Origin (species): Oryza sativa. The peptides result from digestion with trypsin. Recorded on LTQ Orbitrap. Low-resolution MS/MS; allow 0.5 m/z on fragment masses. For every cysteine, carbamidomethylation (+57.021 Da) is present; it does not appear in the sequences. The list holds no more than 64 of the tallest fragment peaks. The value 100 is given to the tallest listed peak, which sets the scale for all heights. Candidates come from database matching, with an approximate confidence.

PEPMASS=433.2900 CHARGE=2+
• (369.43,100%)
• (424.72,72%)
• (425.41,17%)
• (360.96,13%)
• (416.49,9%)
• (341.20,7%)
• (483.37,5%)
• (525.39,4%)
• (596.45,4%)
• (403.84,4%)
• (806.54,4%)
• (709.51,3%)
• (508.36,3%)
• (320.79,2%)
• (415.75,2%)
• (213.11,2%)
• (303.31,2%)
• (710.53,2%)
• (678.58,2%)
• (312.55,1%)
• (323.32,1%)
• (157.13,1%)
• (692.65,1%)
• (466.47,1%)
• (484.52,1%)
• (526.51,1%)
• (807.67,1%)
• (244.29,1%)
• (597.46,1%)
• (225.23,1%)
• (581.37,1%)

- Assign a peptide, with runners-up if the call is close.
  RIVRPPK
Confidence in the match: very strong

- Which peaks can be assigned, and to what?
  369.43 = b3, 424.72 = precursor-H2O++, 508.36 = b4-NH3, 525.39 = b4, 526.51 = b4 isotope, 596.45 = y5, 597.46 = y5 isotope, 709.51 = y6, 710.53 = y6 isotope

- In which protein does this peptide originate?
  Small ribosomal subunit protein eS7 (RPS7, Q8LJU5), residues 100 to 106; number of other genes with the same peptide: 2.

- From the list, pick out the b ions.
  b3 and b4.

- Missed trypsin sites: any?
  No cut occurred after R1, so the count is 1.

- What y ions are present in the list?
  y5 and y6.